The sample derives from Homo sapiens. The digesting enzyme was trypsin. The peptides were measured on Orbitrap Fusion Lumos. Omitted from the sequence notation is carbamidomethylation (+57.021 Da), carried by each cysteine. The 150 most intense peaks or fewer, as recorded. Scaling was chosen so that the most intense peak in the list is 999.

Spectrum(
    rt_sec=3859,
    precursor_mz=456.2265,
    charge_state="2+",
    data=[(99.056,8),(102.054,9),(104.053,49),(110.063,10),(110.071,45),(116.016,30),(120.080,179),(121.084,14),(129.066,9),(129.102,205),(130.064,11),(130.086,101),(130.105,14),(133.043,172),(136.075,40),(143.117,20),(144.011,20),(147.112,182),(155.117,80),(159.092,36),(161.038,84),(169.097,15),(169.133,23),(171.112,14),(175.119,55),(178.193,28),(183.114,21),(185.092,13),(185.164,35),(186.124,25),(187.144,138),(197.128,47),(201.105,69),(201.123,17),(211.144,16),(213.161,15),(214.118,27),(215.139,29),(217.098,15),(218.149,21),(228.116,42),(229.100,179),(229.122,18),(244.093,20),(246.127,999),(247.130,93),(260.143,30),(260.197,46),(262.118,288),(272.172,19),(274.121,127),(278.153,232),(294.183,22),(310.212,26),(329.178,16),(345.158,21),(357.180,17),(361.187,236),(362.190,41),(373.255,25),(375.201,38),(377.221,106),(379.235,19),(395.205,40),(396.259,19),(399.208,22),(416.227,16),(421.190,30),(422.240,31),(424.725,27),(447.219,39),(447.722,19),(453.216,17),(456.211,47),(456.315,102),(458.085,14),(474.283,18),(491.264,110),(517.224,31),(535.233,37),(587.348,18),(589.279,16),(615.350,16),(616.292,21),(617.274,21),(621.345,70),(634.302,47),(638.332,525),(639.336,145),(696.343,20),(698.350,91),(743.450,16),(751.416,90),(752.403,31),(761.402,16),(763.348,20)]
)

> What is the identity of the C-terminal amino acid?
Residue: lysine (K).

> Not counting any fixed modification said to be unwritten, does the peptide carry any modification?
No modifications to list.

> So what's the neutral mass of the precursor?
A neutral mass of 910.438 Da follows from (m/z − 1.00728) × 2.

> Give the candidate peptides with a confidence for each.
  CIFNVMK: 99%

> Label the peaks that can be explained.
  104.05 imm M
  120.08 imm F
  121.08 imm F isotope
  129.10 y1-H2O
  130.09 y1-NH3
  130.11 y1-H2O isotope
  133.04 a1
  147.11 y1
  186.12 internal NV-CO
  214.12 internal NV
  246.13 a2
  247.13 a2 isotope
  260.14 y2-H2O
  262.12 internal FN
  274.12 b2
  278.15 y2
  345.16 internal NVM
  361.19 internal FNV
  362.19 internal FNV isotope
  375.20 internal IFN
  377.22 y3
  421.19 b3
  447.22 parent-H2O++
  447.72 parent-H2O++ isotope
  491.26 y4
  517.22 b4-H2O
  535.23 b4
  616.29 b5-H2O
  617.27 b5-NH3
  634.30 b5
  638.33 y5
  639.34 y5 isotope
  751.42 y6

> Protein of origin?
Rod cGMP-specific 3',5'-cyclic phosphodiesterase subunit alpha (PDE6A, P16499), residues 77 to 83.

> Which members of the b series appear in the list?
b2, b3, b4 and b5.

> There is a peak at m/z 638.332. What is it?
mz=638.332; ion=y5; description=the last 5 residues (FNVMK), charge 1+